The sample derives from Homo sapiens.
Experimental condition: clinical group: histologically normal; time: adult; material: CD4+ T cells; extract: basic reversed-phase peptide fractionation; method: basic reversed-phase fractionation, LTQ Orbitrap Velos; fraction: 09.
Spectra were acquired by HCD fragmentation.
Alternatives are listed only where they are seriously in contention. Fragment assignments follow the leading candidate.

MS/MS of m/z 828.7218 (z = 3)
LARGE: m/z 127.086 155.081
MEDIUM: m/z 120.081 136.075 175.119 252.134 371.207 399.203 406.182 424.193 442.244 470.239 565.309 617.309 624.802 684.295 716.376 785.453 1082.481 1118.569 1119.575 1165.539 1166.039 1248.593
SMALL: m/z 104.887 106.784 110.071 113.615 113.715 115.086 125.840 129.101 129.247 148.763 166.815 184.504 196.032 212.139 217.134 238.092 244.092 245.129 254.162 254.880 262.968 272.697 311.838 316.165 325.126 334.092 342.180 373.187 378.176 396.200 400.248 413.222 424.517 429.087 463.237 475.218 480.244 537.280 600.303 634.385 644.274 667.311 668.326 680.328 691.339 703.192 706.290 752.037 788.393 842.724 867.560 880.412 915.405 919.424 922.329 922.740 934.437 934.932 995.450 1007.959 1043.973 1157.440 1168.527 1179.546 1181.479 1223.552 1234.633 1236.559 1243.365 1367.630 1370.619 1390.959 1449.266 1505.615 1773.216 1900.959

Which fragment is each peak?
* 120.081 = imm. F
* 127.086 = a2
* 136.075 = imm. Y
* 155.081 = b2
* 175.119 = y1
* 217.134 = int(PF-CO)
* 245.129 = int(PF)
* 252.134 = b3
* 254.162 = int(PR)
* 316.165 = int(PFA)
* 342.180 = int(PPF)
* 371.207 = a4
* 378.176 = y3-NH3
* 399.203 = b4
* 442.244 = a5
* 463.237 = int(PFAF)
* 470.239 = b5
* 565.309 = y5
* 617.309 = b6
* 624.802 = y11²⁺
* 684.295 = int(PRDAED)
* 716.376 = b7
* 880.412 = y8
* 995.450 = y9
* 1007.959 = y17²⁺
* 1165.539 = y20²⁺
* 1166.039 = y20²⁺ M+1
* 1236.559 = b11
* 1248.593 = y11

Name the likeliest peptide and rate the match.
GPPFAFVEFEDPRDAEDAVYGR
Chance of being right: 0.99

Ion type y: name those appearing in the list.
y1, y5, y8, y9, y11, y17 and y20.

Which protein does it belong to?
Serine/arginine-rich splicing factor 1 (SRSF1, Q07955), residues 53 to 74.